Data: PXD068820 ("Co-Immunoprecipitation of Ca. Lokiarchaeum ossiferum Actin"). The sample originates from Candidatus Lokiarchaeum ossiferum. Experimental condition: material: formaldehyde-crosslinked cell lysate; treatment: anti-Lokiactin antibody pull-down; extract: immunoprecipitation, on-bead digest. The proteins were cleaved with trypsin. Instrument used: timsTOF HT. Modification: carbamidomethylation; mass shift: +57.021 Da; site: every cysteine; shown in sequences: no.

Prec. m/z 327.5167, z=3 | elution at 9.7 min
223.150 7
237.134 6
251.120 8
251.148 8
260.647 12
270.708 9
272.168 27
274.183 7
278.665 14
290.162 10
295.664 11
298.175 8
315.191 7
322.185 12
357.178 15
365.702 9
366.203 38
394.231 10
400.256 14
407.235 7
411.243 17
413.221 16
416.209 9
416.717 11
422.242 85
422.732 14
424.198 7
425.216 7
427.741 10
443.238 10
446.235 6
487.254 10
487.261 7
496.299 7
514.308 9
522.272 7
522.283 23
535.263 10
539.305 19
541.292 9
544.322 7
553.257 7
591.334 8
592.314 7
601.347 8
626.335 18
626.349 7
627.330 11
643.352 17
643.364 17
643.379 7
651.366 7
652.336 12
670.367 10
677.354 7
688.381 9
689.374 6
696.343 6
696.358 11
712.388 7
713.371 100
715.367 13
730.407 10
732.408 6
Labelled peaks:
272.17 → y2+
278.67 → y4++
643.36 → y5+
322.19 → y5++
730.41 → y6+
365.70 → y6++
422.24 → y7++
251.15 → b2+
425.22 → b4+
411.24 → y3-NH3+
539.31 → y4-NH3+
626.34 → y5-NH3+
712.39 → y6-H2O+
713.37 → y6-NH3+
535.26 → b5-H2O+
Candidate: HISSQRPR, confident
Modified residues: none; Elemental formula: C40H69N17O12; Theoretical neutral mass: 979.5312 Da; Error: -2.9 ppm; Intensity explained: 42%; Bonds covered: 5 of 7; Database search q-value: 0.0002; From protein: Uncharacterized protein (NEF87_004387, A0ABY6HZ00); Taxon: Candidatus Lokiarchaeum; Residues the ladder does not order: Q5-R6, P7-R8